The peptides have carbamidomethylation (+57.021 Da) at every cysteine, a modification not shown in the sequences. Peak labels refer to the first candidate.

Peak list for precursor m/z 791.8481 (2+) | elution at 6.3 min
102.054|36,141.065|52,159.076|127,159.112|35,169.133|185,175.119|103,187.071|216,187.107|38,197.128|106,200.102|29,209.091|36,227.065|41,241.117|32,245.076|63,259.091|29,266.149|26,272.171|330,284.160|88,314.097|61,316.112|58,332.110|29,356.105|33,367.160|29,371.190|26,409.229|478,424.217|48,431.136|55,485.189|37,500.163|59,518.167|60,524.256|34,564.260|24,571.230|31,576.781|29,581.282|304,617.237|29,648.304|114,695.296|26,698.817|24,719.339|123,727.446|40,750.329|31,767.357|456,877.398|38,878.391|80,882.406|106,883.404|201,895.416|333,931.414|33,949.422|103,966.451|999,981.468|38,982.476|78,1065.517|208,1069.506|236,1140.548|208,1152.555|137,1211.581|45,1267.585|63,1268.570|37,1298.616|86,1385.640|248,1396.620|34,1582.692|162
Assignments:
y1: 175.119
y2: 272.171
y3: 409.229
y4: 524.256
y5: 581.282
y6: 767.357
y7: 895.416
y8: 966.451
y9: 1065.517
y10: 1152.555
y10^2: 576.781
y11: 1267.585
y12: 1396.620
y12^2: 698.817
b2: 187.071
b3: 316.112
b4: 431.136
b5: 518.167
b6: 617.237
y5-17: 564.260
y6-17: 750.329
y7-18: 877.398
y7-17: 878.391
y8-17: 949.422
b5-18: 500.163
a2: 159.076
prec: 1582.692
int SV-28: 159.112
int SV: 187.107
int AQ: 200.102
int ED-18: 227.065
int ED: 245.076
int EE: 259.091
int EDS-18: 314.097
int EDS: 332.110
Imm-E: 102.054
Likeliest peptide: GEEDSVAQWGDHPR
Match confidence: almost certain, 99%
Chemical formula: C66H95N21O25
Explained intensity: 68%
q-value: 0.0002
Precursor neutral mass: 1581.682 Da
Residues whose order the peaks leave open: G1-E2

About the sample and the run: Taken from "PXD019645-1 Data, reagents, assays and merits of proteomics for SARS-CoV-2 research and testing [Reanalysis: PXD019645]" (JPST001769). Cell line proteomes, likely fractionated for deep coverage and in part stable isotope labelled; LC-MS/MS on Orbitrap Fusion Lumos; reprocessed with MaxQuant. Digestion of the proteins employed trypsin. Mass spectrometer used: Orbitrap Fusion Lumos.